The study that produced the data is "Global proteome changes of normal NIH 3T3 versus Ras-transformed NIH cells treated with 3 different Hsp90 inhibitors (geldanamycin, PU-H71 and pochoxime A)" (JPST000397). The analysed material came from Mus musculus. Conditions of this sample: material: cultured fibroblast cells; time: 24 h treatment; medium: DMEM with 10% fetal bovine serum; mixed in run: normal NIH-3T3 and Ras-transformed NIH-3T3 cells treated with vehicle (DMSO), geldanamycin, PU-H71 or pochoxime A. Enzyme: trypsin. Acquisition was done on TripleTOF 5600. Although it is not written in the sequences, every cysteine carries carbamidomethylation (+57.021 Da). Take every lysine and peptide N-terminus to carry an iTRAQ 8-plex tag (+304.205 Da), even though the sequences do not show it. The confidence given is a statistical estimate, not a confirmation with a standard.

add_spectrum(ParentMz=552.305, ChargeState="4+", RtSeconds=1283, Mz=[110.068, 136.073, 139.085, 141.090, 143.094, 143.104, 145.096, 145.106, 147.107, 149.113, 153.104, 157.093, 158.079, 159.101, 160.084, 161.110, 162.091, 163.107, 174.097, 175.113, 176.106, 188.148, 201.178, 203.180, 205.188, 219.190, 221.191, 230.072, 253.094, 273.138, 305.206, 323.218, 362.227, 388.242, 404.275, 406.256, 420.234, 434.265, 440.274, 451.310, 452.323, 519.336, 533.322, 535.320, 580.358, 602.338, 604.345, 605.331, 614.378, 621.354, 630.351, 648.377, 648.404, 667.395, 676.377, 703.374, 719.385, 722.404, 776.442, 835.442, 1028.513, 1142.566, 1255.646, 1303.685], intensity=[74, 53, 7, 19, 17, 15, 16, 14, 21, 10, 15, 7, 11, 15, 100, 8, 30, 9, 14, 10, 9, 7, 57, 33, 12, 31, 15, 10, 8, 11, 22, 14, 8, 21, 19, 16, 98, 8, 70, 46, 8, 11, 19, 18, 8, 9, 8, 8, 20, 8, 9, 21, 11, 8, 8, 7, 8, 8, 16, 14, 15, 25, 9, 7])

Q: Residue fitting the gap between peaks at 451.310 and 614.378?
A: The spacing of 163.068 matches tyrosine (Y), whose residue mass is 163.063.

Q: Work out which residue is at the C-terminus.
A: K, lysine.

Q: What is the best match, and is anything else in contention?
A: TLEQHDNIVTHYK
Confidence: 99%

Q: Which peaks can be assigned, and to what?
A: 451.310 is y1 +K, 614.378 is y2 +Y, 406.256 is b1 +T, 519.336 is b2 +L, 648.377 is b3 +E, 776.442 is b4 +Q, 1028.513 is b6 +HD, 1142.566 is b7 +N, 1255.646 is b8 +I, 835.442 is y11-18^2+, 719.385 is b10-18^2+, 110.068 is immonium H, 136.073 is immonium Y

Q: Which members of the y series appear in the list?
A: y1 and y2.

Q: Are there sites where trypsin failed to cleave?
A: No site was missed.

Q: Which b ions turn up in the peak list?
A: b1, b2, b3, b4, b6, b7 and b8.

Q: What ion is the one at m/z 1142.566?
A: For m/z 1142.566, the assignment is b7: the first 7 residues (TLEQHDN), charge 1+.